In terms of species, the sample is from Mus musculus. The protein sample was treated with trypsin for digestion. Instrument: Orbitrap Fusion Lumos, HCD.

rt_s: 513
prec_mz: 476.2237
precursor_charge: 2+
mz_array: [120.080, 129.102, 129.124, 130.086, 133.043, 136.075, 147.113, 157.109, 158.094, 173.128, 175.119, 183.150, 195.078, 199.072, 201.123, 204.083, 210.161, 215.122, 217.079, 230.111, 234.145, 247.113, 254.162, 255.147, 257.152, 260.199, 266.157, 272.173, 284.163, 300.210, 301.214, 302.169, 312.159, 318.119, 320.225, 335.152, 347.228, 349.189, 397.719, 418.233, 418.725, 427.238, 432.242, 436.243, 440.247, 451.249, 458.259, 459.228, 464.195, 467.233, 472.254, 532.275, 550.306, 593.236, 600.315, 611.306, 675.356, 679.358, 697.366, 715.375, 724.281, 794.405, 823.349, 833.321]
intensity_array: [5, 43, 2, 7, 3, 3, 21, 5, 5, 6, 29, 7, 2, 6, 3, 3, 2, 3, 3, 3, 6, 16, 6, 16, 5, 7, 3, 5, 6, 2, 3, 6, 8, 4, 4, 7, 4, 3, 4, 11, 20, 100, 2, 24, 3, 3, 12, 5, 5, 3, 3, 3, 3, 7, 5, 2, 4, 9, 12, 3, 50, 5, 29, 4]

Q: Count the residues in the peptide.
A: 7 amino acid residues.

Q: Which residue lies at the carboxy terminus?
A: R, arginine.

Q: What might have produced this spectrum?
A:
1) KVMEEC[Carbamidomethyl]R (prob. 99%)

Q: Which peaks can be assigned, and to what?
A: 724.281 (y5+) | 175.119 (y1+) | 823.349 (y6+) | 593.236 (y4+) | 335.152 (y2+) | 464.195 (y3+) | 158.094 (y1-NH3+) | 157.109 (y1-H2O+) | 133.043 (imm. C(cam)) | 210.161 (b2-H2O+)

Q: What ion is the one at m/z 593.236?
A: The signal at m/z 593.236 corresponds to y4+, namely the last 4 residues (EECR), charge 1+.

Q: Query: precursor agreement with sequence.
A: From the calculated m/z, 476.2230, an error of +1.5 ppm follows.